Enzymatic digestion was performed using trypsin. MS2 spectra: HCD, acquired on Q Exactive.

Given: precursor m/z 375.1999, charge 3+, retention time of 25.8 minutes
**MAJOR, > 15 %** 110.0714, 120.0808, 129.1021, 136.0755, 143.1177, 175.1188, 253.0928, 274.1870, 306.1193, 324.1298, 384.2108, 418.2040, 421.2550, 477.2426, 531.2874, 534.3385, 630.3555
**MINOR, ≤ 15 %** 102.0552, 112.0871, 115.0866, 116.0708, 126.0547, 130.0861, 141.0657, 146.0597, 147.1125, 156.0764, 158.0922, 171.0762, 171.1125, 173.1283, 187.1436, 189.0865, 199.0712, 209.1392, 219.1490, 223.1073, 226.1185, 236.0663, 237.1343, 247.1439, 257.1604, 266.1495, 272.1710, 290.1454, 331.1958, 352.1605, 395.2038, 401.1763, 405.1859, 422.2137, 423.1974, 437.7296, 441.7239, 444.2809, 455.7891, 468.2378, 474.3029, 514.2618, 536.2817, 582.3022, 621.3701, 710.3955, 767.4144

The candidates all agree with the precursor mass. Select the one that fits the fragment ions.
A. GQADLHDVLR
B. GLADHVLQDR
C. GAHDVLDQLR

GLADHVLQDR, listed as B. Matched fragment ions of the b and y series: 1 for A, 11 for B and 3 for C.

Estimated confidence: 99%
Identified fragments: 175.1188 [y1], 290.1454 [y2], 418.2040 [y3], 531.2874 [y4], 266.1495 [y4++], 630.3555 [y5], 767.4144 [y6], 384.2108 [y6++], 441.7239 [y7++], 477.2426 [y8++], 171.1125 [b2], 158.0922 [y1-NH3], 401.1763 [y3-NH3], 514.2618 [y4-NH3], 468.2378 [y8-H2O++], 143.1177 [a2], 209.1392 [int HV-CO], 237.1343 [int HV], 253.0928 [int DH], 324.1298 [int ADH], 352.1605 [int DHV], 423.1974 [int ADHV], 110.0714 [immonium H], 112.0871 [immonium R-NH3]